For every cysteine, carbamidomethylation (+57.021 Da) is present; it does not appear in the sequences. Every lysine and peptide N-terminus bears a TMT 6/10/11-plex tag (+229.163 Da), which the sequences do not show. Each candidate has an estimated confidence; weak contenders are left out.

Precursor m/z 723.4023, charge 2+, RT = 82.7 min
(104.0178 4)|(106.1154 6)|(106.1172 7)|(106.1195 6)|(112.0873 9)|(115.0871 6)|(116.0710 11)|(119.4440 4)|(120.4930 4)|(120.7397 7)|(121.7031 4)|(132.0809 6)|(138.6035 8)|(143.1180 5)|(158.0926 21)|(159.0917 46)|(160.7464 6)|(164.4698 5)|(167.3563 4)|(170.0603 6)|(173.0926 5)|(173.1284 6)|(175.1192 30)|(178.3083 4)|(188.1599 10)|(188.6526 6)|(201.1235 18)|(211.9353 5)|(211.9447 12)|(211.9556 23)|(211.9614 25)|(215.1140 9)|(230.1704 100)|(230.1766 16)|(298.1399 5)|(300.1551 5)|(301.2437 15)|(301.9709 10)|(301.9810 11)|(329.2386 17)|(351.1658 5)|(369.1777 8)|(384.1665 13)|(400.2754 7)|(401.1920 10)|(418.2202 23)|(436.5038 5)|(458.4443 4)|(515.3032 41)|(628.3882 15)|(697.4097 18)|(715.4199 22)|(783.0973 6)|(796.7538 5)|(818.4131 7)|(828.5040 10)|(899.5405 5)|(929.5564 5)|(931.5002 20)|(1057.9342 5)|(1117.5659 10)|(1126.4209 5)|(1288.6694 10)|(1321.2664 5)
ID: VADISLAEWGR (very high, 99%)
PTMs: only the fixed ones | Theoretical neutral mass: 1444.7877 Da | Cleavages seen: 9 of 10 | Taxon: Drosophila melanogaster | Neutral mass: 1444.790 Da | Stretches of unproven order: W9-G10
Matched peaks: 112.09 (R-NH3 immonium), 158.09 (y1-NH3+), 159.09 (W immonium), 173.13 (internal-IS-CO), 175.12 (y1+), 201.12 (internal-IS), 215.11 (y2-NH3+), 230.17 (whole tag), 300.16 (internal-ADI), 301.24 (a1+), 329.24 (b1+), 400.28 (b2+), 401.19 (y3-NH3+), 418.22 (y3+), 515.30 (b3+), 628.39 (b4+), 697.41 (b5-H2O+), 715.42 (b5+), 818.41 (y7+), 828.50 (b6+), 899.54 (b7+), 931.50 (y8+), 1117.57 (y10+)

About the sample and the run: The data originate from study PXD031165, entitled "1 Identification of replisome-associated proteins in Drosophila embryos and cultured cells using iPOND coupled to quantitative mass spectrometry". Taxonomy: Drosophila melanogaster. Sample conditions: material: whole embryos; time: 3-5 h after egg laying (post-MZT); extract: iPOND streptavidin pull-down of EdU-labelled nascent chromatin; multiplexed conditions: EdU pulse and thymidine chase replicates. The protein sample was treated with trypsin for digestion. Ions fragmented via HCD.